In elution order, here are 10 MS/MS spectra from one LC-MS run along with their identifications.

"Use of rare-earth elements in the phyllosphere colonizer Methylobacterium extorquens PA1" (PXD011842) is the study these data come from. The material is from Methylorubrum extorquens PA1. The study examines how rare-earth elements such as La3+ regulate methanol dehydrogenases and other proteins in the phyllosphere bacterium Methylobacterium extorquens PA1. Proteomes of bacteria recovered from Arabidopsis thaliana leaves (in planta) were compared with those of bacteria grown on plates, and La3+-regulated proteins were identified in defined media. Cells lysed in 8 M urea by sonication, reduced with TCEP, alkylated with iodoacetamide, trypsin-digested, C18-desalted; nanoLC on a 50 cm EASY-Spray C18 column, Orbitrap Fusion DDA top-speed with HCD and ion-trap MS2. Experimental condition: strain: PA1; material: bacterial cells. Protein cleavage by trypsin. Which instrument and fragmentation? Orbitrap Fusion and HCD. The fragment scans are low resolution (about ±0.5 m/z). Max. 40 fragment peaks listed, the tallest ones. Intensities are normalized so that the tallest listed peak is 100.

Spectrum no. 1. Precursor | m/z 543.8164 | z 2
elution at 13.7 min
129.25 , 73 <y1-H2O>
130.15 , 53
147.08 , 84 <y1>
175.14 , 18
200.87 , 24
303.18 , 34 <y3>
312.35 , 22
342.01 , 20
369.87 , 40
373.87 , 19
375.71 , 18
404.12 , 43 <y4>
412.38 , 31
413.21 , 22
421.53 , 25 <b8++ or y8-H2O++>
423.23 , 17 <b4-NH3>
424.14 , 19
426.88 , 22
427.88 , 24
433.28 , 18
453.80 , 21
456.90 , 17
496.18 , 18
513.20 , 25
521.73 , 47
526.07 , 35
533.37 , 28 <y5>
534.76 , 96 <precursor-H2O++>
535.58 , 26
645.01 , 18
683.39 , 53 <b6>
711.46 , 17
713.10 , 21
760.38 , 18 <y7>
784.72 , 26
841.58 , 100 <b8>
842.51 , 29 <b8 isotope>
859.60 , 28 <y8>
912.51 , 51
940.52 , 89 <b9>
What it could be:
  ARVLNETGVK [very strong]
Formula: C46H83N15O15; Monoisotopic mass: 1085.6193 Da; Error: -1.0 ppm; Residues whose order the peaks leave open: A1-R2, L4-N5

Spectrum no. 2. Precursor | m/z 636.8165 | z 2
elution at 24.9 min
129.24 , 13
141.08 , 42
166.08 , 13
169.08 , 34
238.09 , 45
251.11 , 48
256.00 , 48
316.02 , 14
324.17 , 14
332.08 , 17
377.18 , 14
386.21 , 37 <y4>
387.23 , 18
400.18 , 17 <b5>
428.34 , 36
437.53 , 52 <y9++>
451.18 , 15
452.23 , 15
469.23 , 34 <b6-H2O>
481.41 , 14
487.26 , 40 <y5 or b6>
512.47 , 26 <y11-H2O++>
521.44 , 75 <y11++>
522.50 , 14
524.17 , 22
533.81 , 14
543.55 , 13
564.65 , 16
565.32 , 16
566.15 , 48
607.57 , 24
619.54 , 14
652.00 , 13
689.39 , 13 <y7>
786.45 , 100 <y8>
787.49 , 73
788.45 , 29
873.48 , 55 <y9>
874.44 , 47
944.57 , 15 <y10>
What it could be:
  SGSPASPAMTPAAK [very strong]
Formula: C53H89N15O19S; Monoisotopic mass: 1271.6180 Da; Error: +0.4 ppm; Residues whose order the peaks leave open: S1-S3, A8-T10, P11-K14

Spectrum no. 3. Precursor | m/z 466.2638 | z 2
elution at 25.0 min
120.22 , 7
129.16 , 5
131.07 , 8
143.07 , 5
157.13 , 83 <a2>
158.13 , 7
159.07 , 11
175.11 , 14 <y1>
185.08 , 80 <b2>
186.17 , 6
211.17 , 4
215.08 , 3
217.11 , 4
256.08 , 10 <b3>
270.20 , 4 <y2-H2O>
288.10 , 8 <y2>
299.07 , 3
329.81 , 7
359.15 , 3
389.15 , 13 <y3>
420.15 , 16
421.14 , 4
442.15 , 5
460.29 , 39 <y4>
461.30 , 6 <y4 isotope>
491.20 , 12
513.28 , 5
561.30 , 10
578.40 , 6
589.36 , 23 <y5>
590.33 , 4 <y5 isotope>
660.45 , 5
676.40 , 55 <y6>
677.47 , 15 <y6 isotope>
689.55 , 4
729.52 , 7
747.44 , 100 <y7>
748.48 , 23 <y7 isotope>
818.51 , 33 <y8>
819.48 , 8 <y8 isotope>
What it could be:
  LAASEATIR [very strong]
Formula: C39H70N12O14; Monoisotopic mass: 930.5134 Da; Error: -0.4 ppm; Residues whose order the peaks leave open: none

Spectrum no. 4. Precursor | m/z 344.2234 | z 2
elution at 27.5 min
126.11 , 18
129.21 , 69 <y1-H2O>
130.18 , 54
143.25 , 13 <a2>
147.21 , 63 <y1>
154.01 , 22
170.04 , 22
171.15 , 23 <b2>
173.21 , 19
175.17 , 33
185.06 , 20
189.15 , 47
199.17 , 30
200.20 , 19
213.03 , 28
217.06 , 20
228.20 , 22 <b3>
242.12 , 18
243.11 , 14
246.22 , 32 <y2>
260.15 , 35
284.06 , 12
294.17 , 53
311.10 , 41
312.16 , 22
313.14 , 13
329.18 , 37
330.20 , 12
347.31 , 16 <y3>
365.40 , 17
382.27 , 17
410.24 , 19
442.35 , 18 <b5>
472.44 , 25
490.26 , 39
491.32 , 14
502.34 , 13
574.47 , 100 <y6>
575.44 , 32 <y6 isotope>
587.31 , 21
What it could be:
  IGGLTVK [very strong]
Formula: C31H58N8O9; Monoisotopic mass: 686.4327 Da; Error: -0.6 ppm; Residues whose order the peaks leave open: none

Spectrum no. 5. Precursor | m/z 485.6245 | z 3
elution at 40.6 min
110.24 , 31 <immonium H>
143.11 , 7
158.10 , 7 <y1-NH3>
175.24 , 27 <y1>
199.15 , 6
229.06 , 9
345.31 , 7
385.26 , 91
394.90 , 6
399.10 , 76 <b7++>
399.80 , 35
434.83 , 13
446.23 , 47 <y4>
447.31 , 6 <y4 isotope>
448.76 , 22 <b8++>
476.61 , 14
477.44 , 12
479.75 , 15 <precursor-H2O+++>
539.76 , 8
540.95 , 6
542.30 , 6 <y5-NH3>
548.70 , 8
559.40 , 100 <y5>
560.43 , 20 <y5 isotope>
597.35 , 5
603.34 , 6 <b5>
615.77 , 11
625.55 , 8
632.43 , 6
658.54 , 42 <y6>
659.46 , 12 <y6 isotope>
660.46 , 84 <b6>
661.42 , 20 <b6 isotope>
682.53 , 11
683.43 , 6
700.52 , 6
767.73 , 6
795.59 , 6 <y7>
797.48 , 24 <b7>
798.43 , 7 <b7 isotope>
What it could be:
  RLIYGGHVISLAR [very strong]
Formula: C66H111N21O16; Monoisotopic mass: 1453.8518 Da; Error: -0.1 ppm; Residues whose order the peaks leave open: R1-G5, S10-A12

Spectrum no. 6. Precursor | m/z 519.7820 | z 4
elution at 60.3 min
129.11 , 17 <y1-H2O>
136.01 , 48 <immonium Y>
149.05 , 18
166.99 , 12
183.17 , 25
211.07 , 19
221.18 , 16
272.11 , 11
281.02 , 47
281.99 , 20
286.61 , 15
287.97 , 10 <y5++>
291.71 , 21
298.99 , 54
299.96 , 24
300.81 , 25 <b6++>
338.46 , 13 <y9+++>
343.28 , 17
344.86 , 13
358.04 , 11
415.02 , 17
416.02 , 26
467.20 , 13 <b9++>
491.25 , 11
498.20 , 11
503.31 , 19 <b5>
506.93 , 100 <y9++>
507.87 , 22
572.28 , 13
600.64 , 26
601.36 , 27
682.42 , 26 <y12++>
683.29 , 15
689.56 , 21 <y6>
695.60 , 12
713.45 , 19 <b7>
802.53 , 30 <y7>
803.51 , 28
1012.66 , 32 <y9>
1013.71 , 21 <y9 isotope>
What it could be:
  TDKASPIYGMPILDVEKAK [very strong]
Formula: C93H154N22O29S; Monoisotopic mass: 2075.0973 Da; Error: +0.8 ppm; Residues whose order the peaks leave open: T1-S5, Y8-G9, P11-I12, V15-K19

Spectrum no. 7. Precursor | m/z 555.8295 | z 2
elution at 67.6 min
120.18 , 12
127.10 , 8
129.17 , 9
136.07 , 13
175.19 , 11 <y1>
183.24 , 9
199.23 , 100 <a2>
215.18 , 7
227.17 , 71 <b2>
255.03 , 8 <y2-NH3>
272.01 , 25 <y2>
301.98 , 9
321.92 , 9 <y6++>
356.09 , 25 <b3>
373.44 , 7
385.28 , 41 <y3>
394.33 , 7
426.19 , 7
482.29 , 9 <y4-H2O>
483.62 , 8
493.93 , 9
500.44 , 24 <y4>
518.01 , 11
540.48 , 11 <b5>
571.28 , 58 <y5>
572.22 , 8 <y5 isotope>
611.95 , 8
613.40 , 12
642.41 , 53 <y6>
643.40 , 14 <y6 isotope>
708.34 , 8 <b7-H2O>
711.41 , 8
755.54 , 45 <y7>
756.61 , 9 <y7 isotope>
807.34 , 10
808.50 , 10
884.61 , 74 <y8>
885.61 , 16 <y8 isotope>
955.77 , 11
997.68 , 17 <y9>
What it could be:
  ILELAADIPR [very strong]
Formula: C50H87N13O15; Monoisotopic mass: 1109.6445 Da; Error: -0.0 ppm; Residues whose order the peaks leave open: none

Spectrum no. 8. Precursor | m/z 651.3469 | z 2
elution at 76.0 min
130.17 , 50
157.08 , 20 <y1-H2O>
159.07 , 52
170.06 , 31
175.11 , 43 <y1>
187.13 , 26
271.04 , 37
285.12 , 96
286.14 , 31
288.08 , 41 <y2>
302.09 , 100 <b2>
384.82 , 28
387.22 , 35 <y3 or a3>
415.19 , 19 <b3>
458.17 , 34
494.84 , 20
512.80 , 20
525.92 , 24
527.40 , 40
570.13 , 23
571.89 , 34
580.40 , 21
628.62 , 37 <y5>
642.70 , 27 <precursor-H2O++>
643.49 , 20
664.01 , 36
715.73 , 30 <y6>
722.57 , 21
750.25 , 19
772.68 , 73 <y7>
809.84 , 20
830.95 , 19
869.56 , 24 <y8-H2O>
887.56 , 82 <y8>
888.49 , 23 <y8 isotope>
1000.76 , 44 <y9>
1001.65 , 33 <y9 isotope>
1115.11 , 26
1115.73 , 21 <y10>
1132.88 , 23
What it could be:
  WDLDGSQLVIR [very strong]
Formula: C58H92N16O18; Monoisotopic mass: 1300.6776 Da; Error: +1.3 ppm; Residues whose order the peaks leave open: Q7-V9

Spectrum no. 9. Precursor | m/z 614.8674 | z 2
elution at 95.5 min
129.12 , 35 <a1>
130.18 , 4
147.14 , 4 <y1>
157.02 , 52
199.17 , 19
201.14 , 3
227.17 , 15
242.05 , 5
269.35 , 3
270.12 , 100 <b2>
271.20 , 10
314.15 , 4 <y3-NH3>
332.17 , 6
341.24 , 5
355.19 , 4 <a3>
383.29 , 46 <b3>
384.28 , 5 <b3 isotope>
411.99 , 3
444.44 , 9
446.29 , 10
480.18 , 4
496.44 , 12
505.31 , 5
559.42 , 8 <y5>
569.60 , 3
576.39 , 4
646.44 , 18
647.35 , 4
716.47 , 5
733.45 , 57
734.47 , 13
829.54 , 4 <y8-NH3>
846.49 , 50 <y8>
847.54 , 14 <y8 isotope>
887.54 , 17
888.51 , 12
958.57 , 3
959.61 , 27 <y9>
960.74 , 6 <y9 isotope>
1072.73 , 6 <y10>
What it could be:
  RLLETGEVALK [very strong]
Formula: C54H97N15O17; Monoisotopic mass: 1227.7187 Da; Error: +1.3 ppm; Residues whose order the peaks leave open: E4-G6, E7-L10

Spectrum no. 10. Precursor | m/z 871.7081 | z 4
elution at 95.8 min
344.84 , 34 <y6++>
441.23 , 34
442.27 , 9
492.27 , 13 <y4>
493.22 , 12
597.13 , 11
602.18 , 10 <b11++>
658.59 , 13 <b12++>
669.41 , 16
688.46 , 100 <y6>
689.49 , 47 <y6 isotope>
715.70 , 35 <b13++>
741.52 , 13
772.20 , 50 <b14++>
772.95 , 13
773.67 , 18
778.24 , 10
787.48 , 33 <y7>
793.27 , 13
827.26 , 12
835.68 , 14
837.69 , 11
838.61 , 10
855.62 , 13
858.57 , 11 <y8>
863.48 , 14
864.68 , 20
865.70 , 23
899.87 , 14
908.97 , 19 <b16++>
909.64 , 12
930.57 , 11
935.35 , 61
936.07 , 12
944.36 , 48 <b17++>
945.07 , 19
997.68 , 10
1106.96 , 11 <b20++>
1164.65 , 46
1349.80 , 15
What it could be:
  RLGWVAPHEGVLNIWSAPIDDLDAAVPVTTDR [strong]
Formula: C157H243N43O47; Monoisotopic mass: 3482.7947 Da; Error: +2.5 ppm; Residues whose order the peaks leave open: R1-V11, W15-S16, P18-D20, D21-A24, P27-V28, T29-R32